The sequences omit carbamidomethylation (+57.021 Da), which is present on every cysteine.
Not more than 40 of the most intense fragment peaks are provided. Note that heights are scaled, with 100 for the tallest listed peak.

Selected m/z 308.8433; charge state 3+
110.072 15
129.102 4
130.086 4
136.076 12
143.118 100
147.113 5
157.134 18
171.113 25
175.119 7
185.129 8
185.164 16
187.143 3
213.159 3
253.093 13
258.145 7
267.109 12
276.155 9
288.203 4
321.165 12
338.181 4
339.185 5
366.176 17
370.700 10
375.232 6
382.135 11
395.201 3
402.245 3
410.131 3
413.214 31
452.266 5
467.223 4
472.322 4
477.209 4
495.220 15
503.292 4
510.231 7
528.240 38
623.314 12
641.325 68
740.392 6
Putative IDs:
1. IAVIDHEK (prob. 0.99)
Modifications: none
Molecular formula: C41H69N11O13
Bond coverage: 6 of 7
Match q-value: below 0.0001
Observed mass: 923.508 Da
Residues the ladder does not order: I1-A2
Ion assignments:
| m/z | ion |
|---|---|
| 147.113 | y1 |
| 276.155 | y2 |
| 413.214 | y3 |
| 528.240 | y4 |
| 641.325 | y5 |
| 321.165 | y5++ |
| 740.392 | y6 |
| 370.700 | y6++ |
| 185.129 | b2 |
| 129.102 | y1-H2O |
| 130.086 | y1-NH3 |
| 258.145 | y2-H2O |
| 395.201 | y3-H2O |
| 510.231 | y4-H2O |
| 623.314 | y5-H2O |
| 157.134 | a2 |
| 143.118 | int(AV-CO) |
| 171.113 | int(AV) |
| 185.164 | int(VI-CO) |
| 213.159 | int(VI) |
| 253.093 | int(DH) |
| 267.109 | int(HE) |
| 366.176 | int(IDH) |
| 382.135 | int(DHE) |
| 495.220 | int(IDHE) |
| 110.072 | imm H |

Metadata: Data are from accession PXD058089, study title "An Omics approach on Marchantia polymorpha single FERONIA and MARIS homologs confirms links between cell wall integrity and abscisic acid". The sample derives from Marchantia polymorpha. Sample conditions: run type: fraction series; material: thallus with rhizoids; pooled conditions: Tak-1, Tak-2, Mpfer-1, Mpmri-1; extract: strong cation exchange fractionation; fraction: SCX fraction 8. Proteolysis: trypsin. Instrument and fragmentation method: Q Exactive Plus, HCD.